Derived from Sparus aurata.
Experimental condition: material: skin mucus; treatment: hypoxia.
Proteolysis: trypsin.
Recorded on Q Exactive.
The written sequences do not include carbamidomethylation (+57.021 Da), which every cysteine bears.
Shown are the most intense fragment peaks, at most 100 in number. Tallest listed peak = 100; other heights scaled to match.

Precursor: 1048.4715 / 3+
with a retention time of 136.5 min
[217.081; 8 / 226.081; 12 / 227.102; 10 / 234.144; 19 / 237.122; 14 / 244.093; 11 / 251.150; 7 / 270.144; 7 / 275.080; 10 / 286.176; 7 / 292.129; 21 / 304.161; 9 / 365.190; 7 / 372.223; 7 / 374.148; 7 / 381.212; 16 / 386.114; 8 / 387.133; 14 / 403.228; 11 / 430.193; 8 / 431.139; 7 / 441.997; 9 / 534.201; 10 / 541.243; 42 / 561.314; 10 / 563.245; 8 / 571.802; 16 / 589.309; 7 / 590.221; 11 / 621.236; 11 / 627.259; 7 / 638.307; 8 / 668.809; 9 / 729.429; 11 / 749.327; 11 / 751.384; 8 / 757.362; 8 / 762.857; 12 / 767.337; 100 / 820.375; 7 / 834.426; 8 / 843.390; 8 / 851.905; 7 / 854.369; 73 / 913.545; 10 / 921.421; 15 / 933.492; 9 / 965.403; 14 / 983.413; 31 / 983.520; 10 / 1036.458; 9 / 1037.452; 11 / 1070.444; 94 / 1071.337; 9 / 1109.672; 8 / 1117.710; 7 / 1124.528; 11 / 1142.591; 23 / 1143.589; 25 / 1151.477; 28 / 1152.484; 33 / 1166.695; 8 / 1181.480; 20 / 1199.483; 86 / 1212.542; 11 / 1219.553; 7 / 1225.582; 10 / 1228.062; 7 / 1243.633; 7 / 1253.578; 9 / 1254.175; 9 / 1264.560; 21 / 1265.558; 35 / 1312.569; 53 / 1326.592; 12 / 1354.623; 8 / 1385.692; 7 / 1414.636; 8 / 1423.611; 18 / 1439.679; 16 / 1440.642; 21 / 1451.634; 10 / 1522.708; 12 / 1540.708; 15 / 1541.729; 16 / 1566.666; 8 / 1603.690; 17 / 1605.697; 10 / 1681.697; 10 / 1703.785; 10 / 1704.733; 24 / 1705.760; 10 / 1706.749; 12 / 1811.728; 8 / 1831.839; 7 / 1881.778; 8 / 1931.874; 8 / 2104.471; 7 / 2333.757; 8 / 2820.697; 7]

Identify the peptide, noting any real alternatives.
{"SVENCVCILHNLTYQLESESPECFSK": "confident, 99%"}

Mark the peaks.
mz,ion
217.081,internal-ES
226.081,internal-EN-H2O
227.102,internal-PE
234.144,y2
244.093,internal-EN
251.150,internal-LH
275.080,internal-NC
292.129,internal-YQ
365.190,internal-LHN
374.148,internal-NCV
381.212,y3
387.133,internal-PEC
430.193,b4
534.201,internal-PECF
541.243,y4
590.221,b5
621.236,internal-PECFS
749.327,y6-H2O
767.337,y6
843.390,b14-H2O 2+
854.369,y7
965.403,y8-H2O
983.413,y8
1070.444,y9
1181.480,y10-H2O
1199.483,y10
1212.542,b10
1219.553,y20-NH3 2+
1228.062,y20 2+
1312.569,y11
1326.592,b11
1414.636,y23 2+
1423.611,y12-NH3
1439.679,b12
1522.708,b13-H2O
1540.708,b13
1603.690,y13
1703.785,b14
1704.733,y14
1831.839,b15
1931.874,y16

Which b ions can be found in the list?
b4, b5, b10, b11, b12, b13, b14 and b15.

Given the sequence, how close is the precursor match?
The computed m/z is 1048.4755; the error is therefore -3.8 ppm.

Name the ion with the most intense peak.
What appears at m/z 767.337 is y6, namely the last 6 residues (PECFSK), charge 1+.

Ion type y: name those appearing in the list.
y2, y3, y4, y6, y7, y8, y9, y10, y11, y13, y14, y16, y20 and y23.